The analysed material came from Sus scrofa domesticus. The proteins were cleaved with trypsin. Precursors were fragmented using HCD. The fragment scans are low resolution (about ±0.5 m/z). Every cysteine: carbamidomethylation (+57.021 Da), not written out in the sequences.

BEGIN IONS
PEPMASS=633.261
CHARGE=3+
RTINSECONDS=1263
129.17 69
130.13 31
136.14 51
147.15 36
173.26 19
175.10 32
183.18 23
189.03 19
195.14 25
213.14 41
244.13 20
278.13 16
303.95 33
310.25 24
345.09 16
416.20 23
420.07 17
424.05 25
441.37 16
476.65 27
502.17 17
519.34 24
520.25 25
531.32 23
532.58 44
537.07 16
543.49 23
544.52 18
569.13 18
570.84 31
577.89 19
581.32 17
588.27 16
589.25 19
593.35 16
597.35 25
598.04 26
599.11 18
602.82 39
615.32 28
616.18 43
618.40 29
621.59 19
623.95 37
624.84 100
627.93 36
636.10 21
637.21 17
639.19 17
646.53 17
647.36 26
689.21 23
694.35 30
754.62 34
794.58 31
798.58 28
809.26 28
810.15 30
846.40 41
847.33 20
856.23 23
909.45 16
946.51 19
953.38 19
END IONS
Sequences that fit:
* [Formyl]-CDSSKWCHDNGVNYK, probability 90%
Modifications: formylation on the N-terminus
Elemental formula: C78H112N24O28S2
Monoisotopic mass: 1896.7519 Da
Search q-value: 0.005
Measured neutral mass: 1896.761 Da
Fragment assignments:
y1-H2O+ 129.17
Imm-Y 136.14
y13+++ 532.58
b9++ 602.82
y1+ 147.15
y12++ 754.62
b2+ 303.95
y14+++ 570.84
b13++ 794.58
y6+ 694.35
y7+ 809.26
b7++ 476.65
y3+ 424.05
y2+ 310.25
b1+ 189.03
b5-NH3+ 589.25
y8+ 946.51